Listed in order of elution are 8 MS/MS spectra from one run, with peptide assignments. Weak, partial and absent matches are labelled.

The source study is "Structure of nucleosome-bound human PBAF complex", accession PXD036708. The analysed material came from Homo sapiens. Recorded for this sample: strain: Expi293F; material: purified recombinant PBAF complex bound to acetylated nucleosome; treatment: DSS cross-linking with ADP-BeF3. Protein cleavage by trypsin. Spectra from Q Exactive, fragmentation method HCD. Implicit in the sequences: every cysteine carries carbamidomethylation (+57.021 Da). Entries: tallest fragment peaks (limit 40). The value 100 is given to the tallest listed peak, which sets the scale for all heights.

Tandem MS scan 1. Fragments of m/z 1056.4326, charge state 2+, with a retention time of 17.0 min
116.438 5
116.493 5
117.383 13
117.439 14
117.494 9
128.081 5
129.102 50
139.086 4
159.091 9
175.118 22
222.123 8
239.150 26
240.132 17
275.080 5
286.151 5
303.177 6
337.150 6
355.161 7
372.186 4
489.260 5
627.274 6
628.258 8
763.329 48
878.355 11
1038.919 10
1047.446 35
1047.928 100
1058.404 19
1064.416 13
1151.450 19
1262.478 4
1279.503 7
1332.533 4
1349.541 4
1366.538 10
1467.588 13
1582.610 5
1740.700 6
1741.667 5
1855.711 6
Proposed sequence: QKDGTDTSQSGEDGGCWQR (0.99)
Peak assignments: 175.12 [y1] | 303.18 [y2] | 489.26 [y3] | 763.33 [y6] | 878.36 [y7] | 1064.42 [y9] | 1151.45 [y10] | 1279.50 [y11] | 1366.54 [y12] | 1467.59 [y13] | 1582.61 [y14] | 1855.71 [y17] | 372.19 [b3] | 1349.54 [b13] | 286.15 [y2-NH3] | 1262.48 [y11-NH3] | 239.15 [b2-H2O] | 240.13 [b2-NH3] | 355.16 [b3-NH3] | 627.27 [b6-H2O] | 628.26 [b6-NH3] | 1047.93 [prec-NH3++] | 275.08 [internal GGC] | 159.09 [immonium W]

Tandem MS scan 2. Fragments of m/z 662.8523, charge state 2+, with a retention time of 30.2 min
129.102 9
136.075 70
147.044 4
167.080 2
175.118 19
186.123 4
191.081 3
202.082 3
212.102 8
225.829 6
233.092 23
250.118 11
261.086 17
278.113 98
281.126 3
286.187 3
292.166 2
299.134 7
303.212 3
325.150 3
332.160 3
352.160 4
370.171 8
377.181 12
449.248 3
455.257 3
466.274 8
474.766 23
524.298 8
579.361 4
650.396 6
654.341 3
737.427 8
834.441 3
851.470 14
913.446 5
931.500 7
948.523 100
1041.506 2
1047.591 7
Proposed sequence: YNVPNSAIYKR (0.99)
Peak assignments: 175.12 [y1] | 303.21 [y2] | 466.27 [y3] | 579.36 [y4] | 650.40 [y5] | 737.43 [y6] | 851.47 [y7] | 948.52 [y8] | 474.77 [y8++] | 1047.59 [y9] | 524.30 [y9++] | 278.11 [b2] | 377.18 [b3] | 286.19 [y2-NH3] | 449.25 [y3-NH3] | 834.44 [y7-NH3] | 931.50 [y8-NH3] | 261.09 [b2-NH3] | 250.12 [a2] | 654.34 [prec-NH3++] | 202.08 [internal NS] | 212.10 [internal PN] | 281.13 [internal PNS-H2O] | 292.17 [internal YK] | 299.13 [internal PNS] | 370.17 [internal PNSA] | 136.08 [immonium Y]

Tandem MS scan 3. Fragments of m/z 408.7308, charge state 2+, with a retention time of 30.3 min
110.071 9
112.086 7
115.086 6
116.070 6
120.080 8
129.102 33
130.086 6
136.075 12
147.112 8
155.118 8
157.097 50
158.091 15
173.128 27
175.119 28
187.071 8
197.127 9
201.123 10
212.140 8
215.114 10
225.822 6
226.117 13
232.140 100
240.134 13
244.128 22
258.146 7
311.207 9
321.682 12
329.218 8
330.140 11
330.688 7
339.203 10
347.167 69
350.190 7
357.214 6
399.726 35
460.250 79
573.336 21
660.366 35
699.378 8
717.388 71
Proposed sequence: VGSLLGDR (0.98)
Peak assignments: 175.12 [y1] | 347.17 [y3] | 460.25 [y4] | 573.34 [y5] | 660.37 [y6] | 330.69 [y6++] | 717.39 [y7] | 157.10 [b2] | 244.13 [b3] | 357.21 [b4] | 158.09 [y1-NH3] | 330.14 [y3-NH3] | 321.68 [y6-H2O++] | 699.38 [y7-H2O] | 350.19 [y7-H2O++] | 226.12 [b3-H2O] | 339.20 [b4-H2O] | 129.10 [a2] | 329.22 [a4] | 399.73 [prec-H2O++] | 173.13 [internal SL-CO] | 201.12 [internal SL] | 240.13 [internal GSL-H2O] | 258.15 [internal GSL] | 112.09 [immonium R-NH3]

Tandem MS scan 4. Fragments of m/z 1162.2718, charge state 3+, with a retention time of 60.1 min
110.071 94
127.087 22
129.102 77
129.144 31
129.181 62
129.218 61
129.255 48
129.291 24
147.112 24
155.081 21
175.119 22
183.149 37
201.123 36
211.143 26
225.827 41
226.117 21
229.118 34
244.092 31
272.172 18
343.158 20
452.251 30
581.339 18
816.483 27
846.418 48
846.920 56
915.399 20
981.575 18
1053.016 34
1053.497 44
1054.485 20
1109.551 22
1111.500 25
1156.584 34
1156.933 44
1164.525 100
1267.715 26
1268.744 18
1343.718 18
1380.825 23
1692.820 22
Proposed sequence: VENEAEKDLQCHAPVRLDLPPEKPLTSSLAK (0.60) or something else (0.40)
Peak assignments: 147.11 [y1] | 816.48 [y8] | 1267.72 [y12] | 1380.83 [y13] | 229.12 [b2] | 343.16 [b3] | 915.40 [b8] | 1053.02 [b18++] | 1109.55 [b19++] | 129.10 [y1-H2O] | 201.12 [a2] | 1156.58 [prec-NH3+++] | 452.25 [internal PPEK] | 581.34 [internal PVRLD] | 110.07 [immonium H]

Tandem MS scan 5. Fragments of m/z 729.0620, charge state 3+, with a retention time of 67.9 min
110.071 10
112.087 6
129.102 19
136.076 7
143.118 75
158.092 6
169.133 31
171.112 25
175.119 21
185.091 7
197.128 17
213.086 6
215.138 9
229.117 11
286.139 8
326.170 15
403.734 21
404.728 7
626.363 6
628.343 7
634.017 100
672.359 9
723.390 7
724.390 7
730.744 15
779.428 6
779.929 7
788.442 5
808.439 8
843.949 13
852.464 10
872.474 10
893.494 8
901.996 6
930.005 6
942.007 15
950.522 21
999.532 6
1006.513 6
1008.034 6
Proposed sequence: GLDPVEILQEREYRLQAR (0.90)
Peak assignments: 175.12 [y1] | 403.73 [y6++] | 852.46 [y13++] | 902.00 [y14++] | 950.52 [y15++] | 634.02 [y15+++] | 1008.03 [y16++] | 672.36 [y16+++] | 171.11 [b2] | 286.14 [b3] | 724.39 [b7] | 158.09 [y1-NH3] | 779.43 [y12-NH3++] | 843.95 [y13-NH3++] | 942.01 [y15-NH3++] | 143.12 [a2] | 723.39 [prec-NH3+++] | 169.13 [internal PV-CO] | 185.09 [internal DP-CO] | 197.13 [internal PV] | 213.09 [internal DP] | 229.12 [internal LD] | 326.17 [internal LDP] | 112.09 [immonium R-NH3] | 136.08 [immonium Y] | 779.93 [y12-NH3++ 13C]

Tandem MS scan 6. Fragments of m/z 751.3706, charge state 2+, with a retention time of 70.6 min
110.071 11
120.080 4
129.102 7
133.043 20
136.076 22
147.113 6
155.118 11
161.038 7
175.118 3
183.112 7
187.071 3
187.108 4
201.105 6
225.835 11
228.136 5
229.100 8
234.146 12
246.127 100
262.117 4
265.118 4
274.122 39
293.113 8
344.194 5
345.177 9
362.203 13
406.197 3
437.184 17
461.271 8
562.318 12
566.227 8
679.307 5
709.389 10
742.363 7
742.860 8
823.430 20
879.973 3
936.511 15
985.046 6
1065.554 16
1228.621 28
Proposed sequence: CLYELNFTVQSK (0.99)
Peak assignments: 147.11 [y1] | 234.15 [y2] | 362.20 [y3] | 461.27 [y4] | 562.32 [y5] | 709.39 [y6] | 823.43 [y7] | 936.51 [y8] | 1065.55 [y9] | 1228.62 [y10] | 274.12 [b2] | 437.18 [b3] | 566.23 [b4] | 679.31 [b5] | 129.10 [y1-H2O] | 344.19 [y3-H2O] | 345.18 [y3-NH3] | 133.04 [a1] | 246.13 [a2] | 742.36 [prec-H2O++] | 742.86 [prec-NH3++] | 228.14 [internal LN] | 262.12 [internal NF] | 265.12 [internal YE-CO] | 293.11 [internal YE] | 406.20 [internal LYE] | 120.08 [immonium F] | 136.08 [immonium Y]

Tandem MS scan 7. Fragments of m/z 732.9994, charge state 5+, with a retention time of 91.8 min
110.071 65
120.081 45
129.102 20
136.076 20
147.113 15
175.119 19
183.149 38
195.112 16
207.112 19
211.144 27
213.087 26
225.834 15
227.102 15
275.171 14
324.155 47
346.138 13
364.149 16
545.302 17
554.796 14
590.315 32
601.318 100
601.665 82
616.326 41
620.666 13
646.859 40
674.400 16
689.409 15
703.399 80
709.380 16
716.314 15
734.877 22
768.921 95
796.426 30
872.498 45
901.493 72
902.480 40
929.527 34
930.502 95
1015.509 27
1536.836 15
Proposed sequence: FSEIPQRLHALLMPPEPIIINHVISVDPNDQK (0.90)
Peak assignments: 147.11 [y1] | 275.17 [y2] | 716.31 [y6] | 1015.51 [y9] | 796.43 [y14++] | 901.49 [y16++] | 364.15 [b3] | 554.80 [b9++] | 590.32 [b10++] | 646.86 [b11++] | 703.40 [b12++] | 1536.84 [b13] | 768.92 [b13++] | 545.30 [b14+++] | 930.50 [b16++] | 620.67 [b16+++] | 129.10 [y1-H2O] | 346.14 [b3-H2O] | 207.11 [a2] | 183.15 [internal IP-CO] | 195.11 [internal PP] | 211.14 [internal IP] | 213.09 [internal DP] | 227.10 [internal PE] | 324.16 [internal PPE] | 110.07 [immonium H] | 120.08 [immonium F]

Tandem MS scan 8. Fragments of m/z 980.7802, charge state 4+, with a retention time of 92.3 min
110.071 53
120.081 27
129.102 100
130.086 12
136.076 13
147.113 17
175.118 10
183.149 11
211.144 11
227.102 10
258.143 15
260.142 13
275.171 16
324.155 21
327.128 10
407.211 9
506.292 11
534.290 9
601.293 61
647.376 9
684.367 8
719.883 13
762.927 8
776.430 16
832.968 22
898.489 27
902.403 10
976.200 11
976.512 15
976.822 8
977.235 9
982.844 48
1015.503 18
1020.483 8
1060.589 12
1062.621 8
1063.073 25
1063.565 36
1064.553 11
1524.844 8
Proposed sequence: MKFSEIPQRLHALLMPPEPIIINHVISVDPNDQK (0.90)
Peak assignments: 147.11 [y1] | 275.17 [y2] | 601.29 [y5] | 1015.50 [y9] | 1063.07 [y19++] | 260.14 [b2] | 407.21 [b3] | 684.37 [b11++] | 719.88 [b12++] | 776.43 [b13++] | 832.97 [b14++] | 898.49 [b15++] | 129.10 [y1-H2O] | 130.09 [y1-NH3] | 258.14 [y2-NH3] | 976.51 [prec-NH3++++] | 183.15 [internal IP-CO] | 211.14 [internal IP] | 227.10 [internal PE] | 324.16 [internal PPE] | 327.13 [internal DPN] | 534.29 [internal PPEPI] | 647.38 [internal PPEPII] | 110.07 [immonium H] | 120.08 [immonium F]